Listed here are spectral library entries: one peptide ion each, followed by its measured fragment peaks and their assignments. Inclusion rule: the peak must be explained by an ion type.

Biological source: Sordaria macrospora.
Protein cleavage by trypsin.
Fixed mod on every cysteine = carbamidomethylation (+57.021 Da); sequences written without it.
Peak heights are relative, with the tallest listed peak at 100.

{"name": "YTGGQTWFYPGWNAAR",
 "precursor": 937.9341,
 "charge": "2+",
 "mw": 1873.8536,
 "peaks": [[136.076, 9.0, "Y immonium"], [175.120, 4.8, "y1"], [237.123, 7.6, "a2"], [243.108, 2.5, "internal-GGQ"], [247.107, 2.1, "b2-H2O"], [265.118, 6.0, "b2"], [288.134, 3.4, "internal-TW"], [304.129, 3.1, "b3-H2O"], [317.193, 4.8, "y3"], [344.156, 8.9, "internal-TGGQ"], [431.235, 5.5, "y4"], [490.196, 2.4, "b5-NH3"], [507.221, 4.4, "b5"], [590.256, 5.2, "b6-H2O"], [608.265, 2.5, "b6"], [674.335, 5.7, "y6"], [754.368, 6.1, "y7-NH3"], [771.388, 100.0, "y7"], [776.333, 2.3, "b7-H2O"], [917.420, 3.7, "y8-NH3"], [934.452, 50.3, "y8"], [1081.520, 53.8, "y9"], [1267.599, 30.2, "y10"], [1368.646, 20.5, "y11"], [1369.649, 25.7, "y11 13C"]]}
Match confidence: confident

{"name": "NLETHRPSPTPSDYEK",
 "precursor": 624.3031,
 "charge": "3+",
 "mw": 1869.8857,
 "peaks": [[130.086, 12.7, "y1-NH3"], [136.076, 15.5, "Y immonium"], [147.112, 24.2, "y1"], [200.139, 100.0, "a2"], [228.134, 26.0, "b2"], [258.145, 9.4, "y2-H2O"], [276.156, 9.0, "y2"], [300.119, 6.8, "internal-PSD"], [357.178, 14.3, "b3"], [439.218, 32.0, "y3"], [524.257, 9.6, "internal-ETHR"], [592.222, 9.0, "internal-PSDYE"], [618.624, 6.9, "p-NH3+++"], [638.811, 8.7, "y11++"], [708.333, 8.1, "b13-NH3++"], [716.844, 13.7, "b13++"], [738.332, 42.9, "y6"], [757.866, 51.1, "y13++"], [822.385, 77.4, "y14++"], [878.923, 6.9, "y15++"], [936.435, 13.1, "y8"], [1120.521, 19.2, "y10"], [1413.673, 32.2, "y12"], [1625.759, 42.3, "y14-H2O"]]}
Match confidence: confident

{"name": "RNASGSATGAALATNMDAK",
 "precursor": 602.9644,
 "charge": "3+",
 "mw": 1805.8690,
 "peaks": [[129.102, 17.5, "y1-H2O"], [130.086, 10.0, "y1-NH3"], [147.113, 18.6, "y1"], [218.150, 12.4, "y2"], [333.176, 10.0, "y3"], [364.177, 16.8, "b8-H2O++"], [392.687, 37.6, "b9-H2O++"], [401.694, 10.1, "b9++"], [428.206, 11.3, "b10-H2O++"], [437.214, 16.2, "b10++"], [464.217, 10.2, "y4"], [555.262, 9.7, "b6-H2O"], [573.274, 14.1, "b6"], [578.260, 15.4, "y5"], [616.316, 7.2, "a7"], [644.310, 25.1, "b7"], [679.306, 60.4, "y6"], [732.330, 14.2, "y7-H2O"], [745.355, 11.1, "b8"], [750.342, 100.0, "y7"], [802.381, 56.2, "b9"], [845.425, 22.4, "y8-H2O"], [863.427, 41.1, "y8"], [873.418, 39.6, "b10"], [916.461, 28.0, "y9-H2O"], [934.464, 27.8, "y9"], [944.453, 82.1, "b11"], [1005.498, 7.3, "y10"]]}
Match confidence: confident

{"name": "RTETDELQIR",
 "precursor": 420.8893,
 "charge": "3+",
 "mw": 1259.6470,
 "peaks": [[88.039, 13.9, "D immonium"], [101.071, 5.4, "Q immonium"], [102.055, 27.9, "E immonium"], [158.093, 10.9, "y1-NH3"], [175.119, 34.4, "y1"], [217.081, 6.6, "internal-TD"], [235.620, 4.7, "b4-H2O++"], [242.149, 5.5, "internal-LQ"], [245.076, 5.7, "internal-DE"], [258.155, 7.6, "b2"], [271.175, 5.1, "y2-NH3"], [288.203, 40.8, "y2"], [359.203, 8.9, "a3"], [387.199, 29.5, "b3"], [398.250, 9.1, "y3-H2O"], [399.235, 23.0, "y3-NH3"], [416.261, 100.0, "y3"], [470.236, 18.6, "b4-H2O"], [488.246, 17.0, "b4"], [529.346, 58.0, "y4"], [585.260, 5.9, "b5-H2O"], [603.271, 98.0, "b5"], [640.375, 14.9, "y5-H2O"], [658.389, 25.6, "y5"], [704.319, 15.3, "a6"], [714.308, 11.1, "b6-H2O"], [732.315, 90.1, "b6"], [773.409, 7.6, "y6"], [845.395, 3.8, "b7"]]}
Match confidence: confident